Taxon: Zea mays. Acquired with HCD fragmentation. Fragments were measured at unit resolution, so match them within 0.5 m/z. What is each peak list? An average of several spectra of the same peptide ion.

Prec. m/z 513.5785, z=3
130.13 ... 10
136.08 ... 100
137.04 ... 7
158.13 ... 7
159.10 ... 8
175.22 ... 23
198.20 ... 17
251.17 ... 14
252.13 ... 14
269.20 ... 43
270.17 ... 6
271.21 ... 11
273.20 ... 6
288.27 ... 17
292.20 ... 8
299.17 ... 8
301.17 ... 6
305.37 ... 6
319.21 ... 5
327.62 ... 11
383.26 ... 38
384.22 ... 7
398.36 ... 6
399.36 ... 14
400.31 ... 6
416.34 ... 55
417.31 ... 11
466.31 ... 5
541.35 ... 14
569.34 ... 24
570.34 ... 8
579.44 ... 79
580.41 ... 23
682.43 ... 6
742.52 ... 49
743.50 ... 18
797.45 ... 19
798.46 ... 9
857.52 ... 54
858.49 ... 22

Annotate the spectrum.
{"y1 +R": 175.22, "y2 +L": 288.27, "y3 +Q": 416.34, "y4 +Y": 579.44, "y5 +Y": 742.52, "y6 +D": 857.52, "b2 +MH": 269.20, "b3 +N": 383.26, "b4 +W": 569.34, "b5 +L": 682.43, "b6 +D": 797.45, "y1-NH3": 158.13, "y2-NH3": 271.21, "y3-H2O": 398.36, "b2-H2O": 251.17, "a4": 541.35, "b6^2+ or y3-NH3": 399.36, "Y immonium": 136.08, "W immonium": 159.10, "b3 iso1": 384.22, "y3 iso1": 417.31, "b4 iso1": 570.34, "y4 iso1": 580.41, "y5 iso1": 743.50, "b6 iso1": 798.46, "y6 iso1": 858.49}

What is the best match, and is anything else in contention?
MHNWLDYYQLR
Probability correct: 0.99
Also possible: none found

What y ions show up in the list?
y1, y2, y3, y4, y5 and y6.

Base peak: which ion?
The peak at m/z 136.08 comes from Y immonium, that is, the immonium ion of tyrosine.